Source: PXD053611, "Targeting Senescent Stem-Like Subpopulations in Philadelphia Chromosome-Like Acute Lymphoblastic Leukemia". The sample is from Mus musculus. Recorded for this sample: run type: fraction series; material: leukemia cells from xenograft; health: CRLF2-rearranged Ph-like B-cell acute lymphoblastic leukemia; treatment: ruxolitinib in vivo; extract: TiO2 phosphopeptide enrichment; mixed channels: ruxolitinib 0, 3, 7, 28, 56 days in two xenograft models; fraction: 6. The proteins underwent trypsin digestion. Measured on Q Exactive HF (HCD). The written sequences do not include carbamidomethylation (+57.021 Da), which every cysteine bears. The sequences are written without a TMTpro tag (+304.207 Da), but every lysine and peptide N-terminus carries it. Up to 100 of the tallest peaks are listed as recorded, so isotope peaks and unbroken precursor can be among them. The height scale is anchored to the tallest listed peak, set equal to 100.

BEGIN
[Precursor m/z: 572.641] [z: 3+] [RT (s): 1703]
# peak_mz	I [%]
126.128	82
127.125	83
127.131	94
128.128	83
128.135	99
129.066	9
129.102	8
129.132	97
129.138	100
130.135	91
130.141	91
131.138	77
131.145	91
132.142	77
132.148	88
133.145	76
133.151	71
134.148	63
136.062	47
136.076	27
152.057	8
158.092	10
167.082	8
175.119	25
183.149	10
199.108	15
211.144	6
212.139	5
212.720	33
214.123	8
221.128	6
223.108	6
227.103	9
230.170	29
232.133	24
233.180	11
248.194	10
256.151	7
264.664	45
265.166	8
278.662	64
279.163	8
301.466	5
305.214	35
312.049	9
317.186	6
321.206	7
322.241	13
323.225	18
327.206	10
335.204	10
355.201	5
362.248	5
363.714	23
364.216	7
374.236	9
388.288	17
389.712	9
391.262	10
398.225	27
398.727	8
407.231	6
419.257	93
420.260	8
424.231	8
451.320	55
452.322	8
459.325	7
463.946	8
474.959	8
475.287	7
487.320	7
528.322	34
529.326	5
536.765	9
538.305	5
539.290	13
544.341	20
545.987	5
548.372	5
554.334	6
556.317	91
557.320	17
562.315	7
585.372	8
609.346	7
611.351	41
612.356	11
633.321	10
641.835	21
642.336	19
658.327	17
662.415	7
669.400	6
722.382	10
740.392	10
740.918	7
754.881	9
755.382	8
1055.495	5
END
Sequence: NHLGSYECK
Probability: 99%
Lower-ranked matches: none
Calculated mass: 1714.8958 Da; Backbone bonds with an ion: 8 of 8; Source protein: Splicing factor 3A subunit 2 (Sf3a2, Q62203); Neutral mass: 1714.901 Da
What each peak is: 451.320 -> y(1), 611.351 -> y(2), 740.392 -> y(3), 419.257 -> b(1), 556.317 -> b(2), 278.662 -> b(2)²⁺, 669.400 -> b(3), 335.204 -> b(3)²⁺, 363.714 -> b(4)²⁺, 407.231 -> b(5)²⁺, 722.382 -> y(3)-H2O, 538.305 -> b(2)-H2O, 539.290 -> b(2)-NH3, 355.201 -> b(4)-NH3²⁺, 398.225 -> b(5)-H2O²⁺, 391.262 -> a(1), 528.322 -> a(2), 136.076 -> immonium Y, 305.214 -> intact tag, 126.128 -> reporter ion, 127.125 -> reporter ion, 127.131 -> reporter ion, 128.128 -> reporter ion, 128.135 -> reporter ion, 129.132 -> reporter ion, 129.138 -> reporter ion, 130.135 -> reporter ion, 130.141 -> reporter ion, 131.138 -> reporter ion, 131.145 -> reporter ion, 132.142 -> reporter ion, 132.148 -> reporter ion, 133.145 -> reporter ion, 133.151 -> reporter ion, 134.148 -> reporter ion, 279.163 -> b(2)²⁺ 13C, 364.216 -> b(4)²⁺ 13C, 398.727 -> b(5)-H2O²⁺ 13C, 420.260 -> b(1) 13C, 452.322 -> y(1) 13C, 529.326 -> a(2) 13C, 557.320 -> b(2) 13C, 612.356 -> y(2) 13C